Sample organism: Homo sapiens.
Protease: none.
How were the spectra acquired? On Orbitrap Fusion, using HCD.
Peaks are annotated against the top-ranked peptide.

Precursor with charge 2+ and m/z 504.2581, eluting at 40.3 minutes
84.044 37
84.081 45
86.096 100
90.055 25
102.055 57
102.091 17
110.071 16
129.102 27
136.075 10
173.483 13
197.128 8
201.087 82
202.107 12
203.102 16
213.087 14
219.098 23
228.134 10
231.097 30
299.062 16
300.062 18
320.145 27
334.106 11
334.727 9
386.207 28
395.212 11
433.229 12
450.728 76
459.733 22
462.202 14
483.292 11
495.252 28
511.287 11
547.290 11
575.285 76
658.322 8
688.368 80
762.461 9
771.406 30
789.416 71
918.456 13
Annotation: y1 +A 90.055, y2 +E 219.098, y3 +T 320.145, y4 +L 433.229, b4 462.202, b5 +I 575.285, b6 +L 688.368, b7 +T 789.416, b7 2+ 395.212, b8 +E 918.456, b8 2+ 459.733, y2-H2O 201.087, b5-CH4SO 511.287, b7-H2O 771.406, b7-H2O 2+ 386.207, b8-H2O 2+ 450.728, a5 547.290, parent-H2O 2+ 495.252, internal TE-CO 203.102, internal TE-H2O 213.087, internal TE 231.097, internal M(ox)DA 334.106, immonium E-H2O 84.044, immonium K-NH3 84.081, immonium L/I 86.096, immonium E 102.055
Peptide candidates: {"KM(ox)DAILTEA": "confident, 99%"}
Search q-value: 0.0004
Organism: Homo sapiens
Neutral mass: 1006.502 Da
Residues whose order the peaks leave open: K1-A4